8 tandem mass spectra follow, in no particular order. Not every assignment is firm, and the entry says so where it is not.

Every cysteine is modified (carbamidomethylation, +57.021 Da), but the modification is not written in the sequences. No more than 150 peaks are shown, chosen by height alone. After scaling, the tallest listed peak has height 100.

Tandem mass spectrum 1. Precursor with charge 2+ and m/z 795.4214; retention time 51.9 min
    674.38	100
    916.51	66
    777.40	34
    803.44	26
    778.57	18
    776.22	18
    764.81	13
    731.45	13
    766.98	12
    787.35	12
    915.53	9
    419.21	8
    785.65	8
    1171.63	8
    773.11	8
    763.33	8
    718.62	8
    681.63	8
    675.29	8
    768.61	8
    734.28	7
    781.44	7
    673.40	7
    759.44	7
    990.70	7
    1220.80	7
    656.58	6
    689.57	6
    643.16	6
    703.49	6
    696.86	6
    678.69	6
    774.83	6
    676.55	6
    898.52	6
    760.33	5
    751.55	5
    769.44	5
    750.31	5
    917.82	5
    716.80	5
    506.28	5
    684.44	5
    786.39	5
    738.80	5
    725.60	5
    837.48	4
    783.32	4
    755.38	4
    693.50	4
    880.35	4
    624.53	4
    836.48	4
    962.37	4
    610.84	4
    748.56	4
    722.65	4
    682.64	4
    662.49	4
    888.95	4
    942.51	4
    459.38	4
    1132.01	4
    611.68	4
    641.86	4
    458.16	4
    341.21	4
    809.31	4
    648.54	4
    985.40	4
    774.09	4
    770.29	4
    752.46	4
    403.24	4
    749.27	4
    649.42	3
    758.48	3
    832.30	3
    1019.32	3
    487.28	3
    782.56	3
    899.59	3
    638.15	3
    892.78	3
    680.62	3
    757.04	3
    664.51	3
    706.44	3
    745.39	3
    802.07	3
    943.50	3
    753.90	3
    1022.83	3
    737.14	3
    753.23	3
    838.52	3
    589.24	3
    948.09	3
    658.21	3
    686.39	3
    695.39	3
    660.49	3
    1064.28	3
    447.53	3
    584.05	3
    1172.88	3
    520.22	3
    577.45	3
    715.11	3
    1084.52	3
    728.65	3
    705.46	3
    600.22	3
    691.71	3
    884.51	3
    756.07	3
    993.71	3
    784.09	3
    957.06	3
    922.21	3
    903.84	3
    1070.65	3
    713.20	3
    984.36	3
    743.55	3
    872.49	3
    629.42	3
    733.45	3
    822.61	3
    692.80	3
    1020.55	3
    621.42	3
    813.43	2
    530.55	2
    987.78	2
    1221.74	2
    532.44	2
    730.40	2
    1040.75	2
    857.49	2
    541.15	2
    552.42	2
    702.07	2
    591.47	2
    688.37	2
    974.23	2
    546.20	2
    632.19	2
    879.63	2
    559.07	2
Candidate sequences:
#1 [Formyl]-VLFASQEIPASPFR: 0.85
Elemental formula: C74H112N18O21
Calculated monoisotopic mass: 1588.8249 Da
Precursor error: +2.1 ppm
Share of listed intensity explained: 26%
Bonds covered: 5 of 13
From protein: Filamin-B (FLNB, O75369)
Position in protein: 823-836
Measured neutral mass: 1588.828 Da
Fragment matches:
674.38  y6 or b6
916.51  y8
803.44  b7
787.35  y7
419.21  y3
1171.63  b11
506.28  y4
459.38  b4

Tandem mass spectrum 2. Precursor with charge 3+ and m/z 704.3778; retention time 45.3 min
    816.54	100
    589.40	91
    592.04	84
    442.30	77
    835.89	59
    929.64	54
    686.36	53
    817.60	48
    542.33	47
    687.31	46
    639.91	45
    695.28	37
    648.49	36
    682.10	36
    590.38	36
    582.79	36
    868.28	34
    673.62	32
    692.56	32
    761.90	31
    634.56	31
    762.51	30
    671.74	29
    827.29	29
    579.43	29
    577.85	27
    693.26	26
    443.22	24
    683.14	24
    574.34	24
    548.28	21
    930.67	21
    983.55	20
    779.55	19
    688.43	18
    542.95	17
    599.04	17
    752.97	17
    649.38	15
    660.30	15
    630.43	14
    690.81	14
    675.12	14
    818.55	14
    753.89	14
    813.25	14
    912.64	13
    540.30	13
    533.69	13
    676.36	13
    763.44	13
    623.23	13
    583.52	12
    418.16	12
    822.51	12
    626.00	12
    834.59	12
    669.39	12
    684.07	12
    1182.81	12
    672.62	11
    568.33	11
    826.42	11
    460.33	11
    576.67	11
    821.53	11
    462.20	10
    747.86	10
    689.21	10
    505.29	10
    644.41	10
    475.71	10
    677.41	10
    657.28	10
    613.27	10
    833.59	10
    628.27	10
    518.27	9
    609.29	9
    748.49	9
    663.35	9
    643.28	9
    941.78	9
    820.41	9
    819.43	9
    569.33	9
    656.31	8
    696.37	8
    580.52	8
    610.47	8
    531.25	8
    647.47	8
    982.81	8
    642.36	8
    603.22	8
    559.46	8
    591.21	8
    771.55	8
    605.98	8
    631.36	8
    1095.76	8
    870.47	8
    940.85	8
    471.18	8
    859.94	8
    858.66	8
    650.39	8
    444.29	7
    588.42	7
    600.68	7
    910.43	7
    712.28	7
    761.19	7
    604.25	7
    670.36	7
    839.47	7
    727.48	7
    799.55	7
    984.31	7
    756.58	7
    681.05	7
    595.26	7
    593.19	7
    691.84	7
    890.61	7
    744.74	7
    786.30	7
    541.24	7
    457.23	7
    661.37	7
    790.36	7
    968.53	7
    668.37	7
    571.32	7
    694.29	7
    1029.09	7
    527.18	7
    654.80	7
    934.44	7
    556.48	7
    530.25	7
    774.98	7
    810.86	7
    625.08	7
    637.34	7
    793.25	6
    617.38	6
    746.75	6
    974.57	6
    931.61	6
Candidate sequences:
#1 [Formyl]-HKPAFTEEDVLNIFPVVK: 0.35
Measured neutral mass: 2110.112 Da
Fragment matches:
816.54  y7
589.40  y5
592.04  b10²⁺
442.30  y4
835.89  b14²⁺
929.64  y8
817.60  y7 M+1
542.33  b9²⁺
648.49  b11²⁺
590.38  y5 M+1
761.90  b13²⁺
443.22  y4 M+1
930.67  y8 M+1
462.20  b4
609.29  b5
839.47  b7
968.53  b8

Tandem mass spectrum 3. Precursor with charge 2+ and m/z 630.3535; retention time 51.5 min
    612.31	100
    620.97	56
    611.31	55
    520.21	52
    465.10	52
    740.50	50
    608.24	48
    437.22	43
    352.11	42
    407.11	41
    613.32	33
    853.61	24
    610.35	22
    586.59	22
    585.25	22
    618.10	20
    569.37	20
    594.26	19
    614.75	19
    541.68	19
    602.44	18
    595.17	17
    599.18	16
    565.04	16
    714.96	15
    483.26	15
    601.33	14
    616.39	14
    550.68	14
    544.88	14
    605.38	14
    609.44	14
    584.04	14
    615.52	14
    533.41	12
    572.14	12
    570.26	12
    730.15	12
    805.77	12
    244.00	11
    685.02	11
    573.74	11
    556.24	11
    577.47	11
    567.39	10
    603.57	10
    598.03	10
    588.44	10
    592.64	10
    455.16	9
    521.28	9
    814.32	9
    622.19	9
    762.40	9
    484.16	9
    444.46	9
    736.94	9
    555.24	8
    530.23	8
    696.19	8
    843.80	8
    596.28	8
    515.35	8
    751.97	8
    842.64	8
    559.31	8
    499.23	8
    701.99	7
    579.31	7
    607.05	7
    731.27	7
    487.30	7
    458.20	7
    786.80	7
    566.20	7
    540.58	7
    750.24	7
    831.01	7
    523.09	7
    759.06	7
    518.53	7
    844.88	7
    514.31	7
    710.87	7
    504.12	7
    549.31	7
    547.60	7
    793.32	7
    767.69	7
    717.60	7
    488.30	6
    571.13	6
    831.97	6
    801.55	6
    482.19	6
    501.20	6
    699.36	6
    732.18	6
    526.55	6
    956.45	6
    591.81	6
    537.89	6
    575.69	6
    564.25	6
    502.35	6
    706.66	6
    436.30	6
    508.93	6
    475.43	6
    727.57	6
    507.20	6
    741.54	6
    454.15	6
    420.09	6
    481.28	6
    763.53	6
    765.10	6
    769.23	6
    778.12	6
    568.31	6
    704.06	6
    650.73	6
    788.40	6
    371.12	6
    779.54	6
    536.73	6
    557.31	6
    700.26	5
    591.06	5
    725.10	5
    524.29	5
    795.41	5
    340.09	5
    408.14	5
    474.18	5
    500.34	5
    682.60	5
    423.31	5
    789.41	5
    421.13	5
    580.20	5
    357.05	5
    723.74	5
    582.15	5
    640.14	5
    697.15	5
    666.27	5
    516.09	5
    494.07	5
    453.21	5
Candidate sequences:
#1 [Formyl]-SGAYLIPLLER: 0.85
Elemental formula: C58H94N14O17
Calculated monoisotopic mass: 1258.6921 Da
Precursor error: +0.2 ppm
Share of listed intensity explained: 15%
Bonds covered: 5 of 10
From protein: Probable ATP-dependent RNA helicase DDX6 (DDX6, P26196)
Position in protein: 147-157
Measured neutral mass: 1258.692 Da
Fragment matches:
620.97  p-H2O²⁺
520.21  b5
740.50  y6
407.11  b4
853.61  y7
244.00  b3
521.28  b5 M+1
530.23  y4
956.45  b9
741.54  y6 M+1
408.14  b4 M+1

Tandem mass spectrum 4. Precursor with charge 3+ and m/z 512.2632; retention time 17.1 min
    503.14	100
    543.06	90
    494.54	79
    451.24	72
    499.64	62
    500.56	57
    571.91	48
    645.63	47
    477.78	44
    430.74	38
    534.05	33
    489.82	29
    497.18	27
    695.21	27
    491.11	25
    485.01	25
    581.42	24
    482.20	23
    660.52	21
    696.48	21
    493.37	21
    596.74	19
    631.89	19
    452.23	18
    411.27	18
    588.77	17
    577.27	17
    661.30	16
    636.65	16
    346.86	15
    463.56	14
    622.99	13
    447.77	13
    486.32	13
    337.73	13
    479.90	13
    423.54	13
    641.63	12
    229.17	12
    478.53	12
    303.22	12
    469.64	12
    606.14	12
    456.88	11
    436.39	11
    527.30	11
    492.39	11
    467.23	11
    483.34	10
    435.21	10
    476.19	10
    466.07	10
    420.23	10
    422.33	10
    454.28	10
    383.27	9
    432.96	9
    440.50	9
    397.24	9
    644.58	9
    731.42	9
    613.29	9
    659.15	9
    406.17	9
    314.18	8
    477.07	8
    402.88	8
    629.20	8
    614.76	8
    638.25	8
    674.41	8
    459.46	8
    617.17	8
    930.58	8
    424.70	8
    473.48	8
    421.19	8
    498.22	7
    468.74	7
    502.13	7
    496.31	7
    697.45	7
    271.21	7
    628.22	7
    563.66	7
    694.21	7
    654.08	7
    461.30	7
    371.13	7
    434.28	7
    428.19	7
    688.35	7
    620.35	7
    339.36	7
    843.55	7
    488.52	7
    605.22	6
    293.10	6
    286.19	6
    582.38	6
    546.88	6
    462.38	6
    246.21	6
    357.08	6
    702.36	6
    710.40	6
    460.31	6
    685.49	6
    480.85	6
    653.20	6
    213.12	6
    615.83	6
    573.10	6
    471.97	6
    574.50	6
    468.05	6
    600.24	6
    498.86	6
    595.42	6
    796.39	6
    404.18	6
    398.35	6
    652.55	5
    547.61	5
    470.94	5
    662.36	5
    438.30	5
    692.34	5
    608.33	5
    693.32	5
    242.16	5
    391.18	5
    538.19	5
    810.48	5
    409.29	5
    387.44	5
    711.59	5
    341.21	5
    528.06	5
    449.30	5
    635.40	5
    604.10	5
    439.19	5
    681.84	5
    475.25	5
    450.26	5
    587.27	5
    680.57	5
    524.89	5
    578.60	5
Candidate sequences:
#1 [Formyl]-ERHPGSFDVVHVK: 0.80
Measured neutral mass: 1533.768 Da
Fragment matches:
543.06  y10²⁺
494.54  y9²⁺
451.24  b3
645.63  b11²⁺
477.78  b8²⁺
430.74  b11³⁺
695.21  b12²⁺
581.42  y5
482.20  y4
696.48  y6
452.23  b3 M+1
346.86  b6²⁺
303.22  b5²⁺
527.30  b9²⁺
466.07  y8²⁺
420.23  b7²⁺
422.33  y7²⁺
383.27  y3
314.18  b2
930.58  y8
697.45  y6 M+1
843.55  y7
605.22  b5
582.38  y5 M+1
246.21  y2
692.34  b6

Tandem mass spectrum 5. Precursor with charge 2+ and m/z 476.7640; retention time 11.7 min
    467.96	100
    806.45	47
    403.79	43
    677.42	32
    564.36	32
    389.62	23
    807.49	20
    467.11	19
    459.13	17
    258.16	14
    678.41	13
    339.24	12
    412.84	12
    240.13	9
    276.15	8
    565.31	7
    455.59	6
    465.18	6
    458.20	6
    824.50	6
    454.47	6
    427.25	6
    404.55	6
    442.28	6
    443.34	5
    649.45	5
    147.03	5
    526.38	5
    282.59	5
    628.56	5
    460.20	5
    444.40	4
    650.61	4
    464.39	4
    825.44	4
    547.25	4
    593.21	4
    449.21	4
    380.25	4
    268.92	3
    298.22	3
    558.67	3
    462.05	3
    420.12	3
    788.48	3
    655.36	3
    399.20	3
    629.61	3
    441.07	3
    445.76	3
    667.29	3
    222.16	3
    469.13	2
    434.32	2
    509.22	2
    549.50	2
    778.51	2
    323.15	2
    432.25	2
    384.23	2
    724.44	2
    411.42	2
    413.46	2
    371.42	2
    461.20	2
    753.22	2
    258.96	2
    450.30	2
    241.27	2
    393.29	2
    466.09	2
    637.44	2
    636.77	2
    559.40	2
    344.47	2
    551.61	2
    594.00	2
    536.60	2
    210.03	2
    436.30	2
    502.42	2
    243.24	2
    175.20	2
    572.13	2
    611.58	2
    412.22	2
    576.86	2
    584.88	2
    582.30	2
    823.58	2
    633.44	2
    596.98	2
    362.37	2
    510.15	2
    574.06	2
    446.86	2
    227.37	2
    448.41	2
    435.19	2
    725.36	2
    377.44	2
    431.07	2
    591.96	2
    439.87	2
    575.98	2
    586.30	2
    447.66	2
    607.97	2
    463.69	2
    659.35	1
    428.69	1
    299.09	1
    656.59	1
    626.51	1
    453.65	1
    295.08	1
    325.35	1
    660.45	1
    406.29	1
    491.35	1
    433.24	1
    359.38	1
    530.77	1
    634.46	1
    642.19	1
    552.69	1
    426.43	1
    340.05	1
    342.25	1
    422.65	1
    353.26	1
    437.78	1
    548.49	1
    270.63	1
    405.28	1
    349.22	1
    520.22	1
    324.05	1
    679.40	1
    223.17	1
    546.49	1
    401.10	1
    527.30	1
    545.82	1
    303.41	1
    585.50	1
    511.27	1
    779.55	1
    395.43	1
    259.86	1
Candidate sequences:
#1 [Formyl]-IREHLEK: 0.85
Elemental formula: C41H69N13O13
Calculated monoisotopic mass: 951.5138 Da
Precursor error: -0.3 ppm
Share of listed intensity explained: 50%
Bonds covered: 5 of 6
Measured neutral mass: 951.513 Da
Fragment matches:
467.96  p-H2O²⁺
806.45  b6
403.79  b6²⁺
677.42  b5
564.36  b4
807.49  b6 M+1
258.16  y2-H2O
678.41  b5 M+1
339.24  b5²⁺
276.15  y2
565.31  b4 M+1
427.25  b3
649.45  a5
526.38  y4
298.22  b2
788.48  b6-H2O
655.36  y5
399.20  a3
527.30  y4 M+1

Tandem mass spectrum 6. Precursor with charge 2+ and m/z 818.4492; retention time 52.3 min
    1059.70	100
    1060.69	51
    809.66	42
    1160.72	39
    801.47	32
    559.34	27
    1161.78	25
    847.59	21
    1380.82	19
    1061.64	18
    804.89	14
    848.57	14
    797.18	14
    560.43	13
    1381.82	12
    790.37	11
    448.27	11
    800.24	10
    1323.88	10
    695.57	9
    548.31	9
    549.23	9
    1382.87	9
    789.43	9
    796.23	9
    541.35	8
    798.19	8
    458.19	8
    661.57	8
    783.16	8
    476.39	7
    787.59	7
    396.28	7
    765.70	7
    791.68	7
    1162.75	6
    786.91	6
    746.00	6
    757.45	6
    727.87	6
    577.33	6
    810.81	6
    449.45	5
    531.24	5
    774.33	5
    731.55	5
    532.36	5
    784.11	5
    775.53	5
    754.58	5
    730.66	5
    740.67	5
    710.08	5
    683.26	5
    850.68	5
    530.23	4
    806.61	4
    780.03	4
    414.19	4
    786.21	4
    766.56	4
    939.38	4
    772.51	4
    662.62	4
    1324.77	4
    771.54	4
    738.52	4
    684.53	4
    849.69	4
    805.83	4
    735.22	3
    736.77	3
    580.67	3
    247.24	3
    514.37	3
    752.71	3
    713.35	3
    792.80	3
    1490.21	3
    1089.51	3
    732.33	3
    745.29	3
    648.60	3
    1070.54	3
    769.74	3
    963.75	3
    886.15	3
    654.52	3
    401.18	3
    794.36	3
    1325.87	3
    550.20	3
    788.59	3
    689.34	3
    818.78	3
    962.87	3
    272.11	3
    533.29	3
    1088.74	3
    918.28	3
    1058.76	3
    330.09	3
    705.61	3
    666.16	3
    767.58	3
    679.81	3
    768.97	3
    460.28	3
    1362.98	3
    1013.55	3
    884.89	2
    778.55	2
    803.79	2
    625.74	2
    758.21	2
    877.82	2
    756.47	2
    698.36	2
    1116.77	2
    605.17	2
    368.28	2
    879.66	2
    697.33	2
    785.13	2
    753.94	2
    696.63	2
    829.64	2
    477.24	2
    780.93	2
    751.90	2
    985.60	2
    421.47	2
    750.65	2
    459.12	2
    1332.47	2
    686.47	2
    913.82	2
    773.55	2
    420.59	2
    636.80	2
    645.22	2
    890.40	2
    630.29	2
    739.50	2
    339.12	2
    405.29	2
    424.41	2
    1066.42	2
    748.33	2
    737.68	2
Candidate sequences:
#1 [Formyl]-KVGYTPDWIFLLR: 0.75
Measured neutral mass: 1634.884 Da
Fragment matches:
1059.70  y8
1060.69  y8 M+1
809.66  p-H2O²⁺
1160.72  y9
559.34  b5-H2O
1161.78  y9 M+1
847.59  y6
1380.82  y11
848.57  y6 M+1
1381.82  y11 M+1
448.27  a4
1323.88  y10
548.31  y4
789.43  b7
458.19  b4-H2O
661.57  y5
476.39  b4
577.33  b5
772.51  b7-NH3
1324.77  y10 M+1
477.24  b4 M+1
459.12  b4-H2O M+1
773.55  b7-NH3 M+1

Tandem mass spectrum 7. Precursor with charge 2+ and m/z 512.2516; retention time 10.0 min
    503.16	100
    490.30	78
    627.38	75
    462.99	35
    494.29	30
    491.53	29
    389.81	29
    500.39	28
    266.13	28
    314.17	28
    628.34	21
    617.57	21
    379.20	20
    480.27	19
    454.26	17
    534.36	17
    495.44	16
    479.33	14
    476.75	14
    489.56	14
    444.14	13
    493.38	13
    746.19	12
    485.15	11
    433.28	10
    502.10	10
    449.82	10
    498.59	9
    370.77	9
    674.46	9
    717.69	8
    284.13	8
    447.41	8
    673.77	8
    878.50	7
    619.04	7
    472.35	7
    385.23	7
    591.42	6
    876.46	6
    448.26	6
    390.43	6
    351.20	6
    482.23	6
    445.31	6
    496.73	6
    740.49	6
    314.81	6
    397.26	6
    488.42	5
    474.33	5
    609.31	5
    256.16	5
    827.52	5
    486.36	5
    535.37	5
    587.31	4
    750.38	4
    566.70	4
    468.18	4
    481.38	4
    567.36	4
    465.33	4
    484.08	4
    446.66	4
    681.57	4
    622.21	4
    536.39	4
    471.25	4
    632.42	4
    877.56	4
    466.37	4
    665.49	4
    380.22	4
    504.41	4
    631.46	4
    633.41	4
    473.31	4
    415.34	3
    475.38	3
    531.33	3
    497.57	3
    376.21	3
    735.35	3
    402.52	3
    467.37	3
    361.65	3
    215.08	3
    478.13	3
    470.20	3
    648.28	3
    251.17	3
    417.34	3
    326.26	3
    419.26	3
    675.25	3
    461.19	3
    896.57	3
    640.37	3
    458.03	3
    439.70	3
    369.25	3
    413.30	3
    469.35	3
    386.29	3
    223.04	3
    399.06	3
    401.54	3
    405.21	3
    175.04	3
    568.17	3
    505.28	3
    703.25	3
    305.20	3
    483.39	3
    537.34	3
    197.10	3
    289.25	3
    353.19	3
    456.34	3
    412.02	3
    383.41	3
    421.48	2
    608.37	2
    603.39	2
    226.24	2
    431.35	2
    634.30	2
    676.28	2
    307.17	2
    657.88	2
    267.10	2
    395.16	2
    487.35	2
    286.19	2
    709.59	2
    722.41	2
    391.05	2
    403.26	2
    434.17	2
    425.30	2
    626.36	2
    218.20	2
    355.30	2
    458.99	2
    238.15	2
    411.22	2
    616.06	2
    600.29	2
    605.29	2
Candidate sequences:
#1 [Formyl]-APSIHGGSGGR: 0.85
Elemental formula: C41H66N16O15
Calculated monoisotopic mass: 1022.4894 Da
Precursor error: -0.7 ppm
Share of listed intensity explained: 40%
Bonds covered: 8 of 10
From protein: Keratin, type I cytoskeletal 19 (KRT19, P08727)
Position in protein: 33-43
Measured neutral mass: 1022.489 Da
Fragment matches:
503.16  p-H2O²⁺
490.30  y6
627.38  y7
462.99  y10²⁺
266.13  b3-H2O
314.17  y7²⁺
628.34  y7 M+1
379.20  b4-H2O
534.36  b5
433.28  y5
370.77  y8²⁺
284.13  b3
591.42  b6
397.26  b4
827.52  y9
535.37  b5 M+1
380.22  b4-H2O M+1
376.21  y4
735.35  b8
648.28  b7
197.10  b2
289.25  y3
434.17  y5 M+1

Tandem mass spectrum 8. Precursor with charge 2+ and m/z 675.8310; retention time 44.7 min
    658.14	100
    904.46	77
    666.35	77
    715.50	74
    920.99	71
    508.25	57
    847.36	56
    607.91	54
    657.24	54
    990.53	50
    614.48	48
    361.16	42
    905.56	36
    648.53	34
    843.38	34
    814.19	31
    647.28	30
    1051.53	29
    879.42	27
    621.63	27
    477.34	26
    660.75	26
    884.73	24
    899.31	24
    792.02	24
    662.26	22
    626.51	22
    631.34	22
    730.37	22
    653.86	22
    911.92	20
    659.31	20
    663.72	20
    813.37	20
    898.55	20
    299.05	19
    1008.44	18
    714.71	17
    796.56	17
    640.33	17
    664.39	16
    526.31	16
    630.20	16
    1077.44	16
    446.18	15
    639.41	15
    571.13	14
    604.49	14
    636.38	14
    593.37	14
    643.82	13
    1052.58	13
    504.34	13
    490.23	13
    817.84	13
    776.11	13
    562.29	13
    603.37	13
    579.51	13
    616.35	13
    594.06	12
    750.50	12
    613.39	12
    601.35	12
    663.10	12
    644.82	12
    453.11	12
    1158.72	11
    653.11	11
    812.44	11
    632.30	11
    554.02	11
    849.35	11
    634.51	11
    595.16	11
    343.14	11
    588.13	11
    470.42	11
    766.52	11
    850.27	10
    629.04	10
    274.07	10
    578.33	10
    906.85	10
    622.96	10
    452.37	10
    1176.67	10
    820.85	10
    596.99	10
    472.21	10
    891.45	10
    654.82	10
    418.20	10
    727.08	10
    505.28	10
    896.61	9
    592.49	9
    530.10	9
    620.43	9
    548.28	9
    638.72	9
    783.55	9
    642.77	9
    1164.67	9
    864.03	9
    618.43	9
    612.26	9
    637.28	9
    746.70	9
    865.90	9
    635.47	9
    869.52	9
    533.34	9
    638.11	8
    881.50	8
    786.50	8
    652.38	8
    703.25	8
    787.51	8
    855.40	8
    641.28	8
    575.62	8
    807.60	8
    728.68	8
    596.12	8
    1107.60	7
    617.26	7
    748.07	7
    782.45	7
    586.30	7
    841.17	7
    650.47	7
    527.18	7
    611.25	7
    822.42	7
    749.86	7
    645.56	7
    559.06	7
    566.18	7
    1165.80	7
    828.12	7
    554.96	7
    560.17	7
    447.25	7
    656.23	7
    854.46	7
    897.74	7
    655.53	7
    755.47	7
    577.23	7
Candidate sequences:
#1 [Formyl]-SQVEEELFSVR: 0.90
Elemental formula: C58H91N15O22
Calculated monoisotopic mass: 1349.6463 Da
Precursor error: +0.8 ppm
Share of listed intensity explained: 16%
Bonds covered: 7 of 10
From protein: Plectin (PLEC, Q15149)
Position in protein: 2361-2371
Measured neutral mass: 1349.647 Da
Fragment matches:
666.35  p-H2O²⁺
508.25  y4
990.53  b8
361.16  y3
843.38  b7
879.42  y7
730.37  b6
1008.44  y8
1077.44  b9
490.23  y4-H2O
603.37  y5-H2O
343.14  b3
472.21  b4
1107.60  y9

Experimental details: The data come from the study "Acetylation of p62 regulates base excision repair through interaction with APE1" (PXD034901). Derived from Homo sapiens. The study examines how acetylation of the autophagy adaptor p62 supports base excision repair through interaction with APE1. Proteins interacting with Flag-tagged acetylation-mimic p62 (K264Q) were purified from human cells and identified by LC-MS/MS. Conditions of this sample: material: cells; genotype: Flag-p62 K264Q (acetylation-mimic) expression; treatment: pull-down bait Flag-p62-K264Q; extract: Flag-M2 affinity purification. The digestion used trypsin. Instrument used: LTQ Orbitrap Elite. Fragmentation used: CID. The fragment scans are low resolution (about ±0.5 m/z).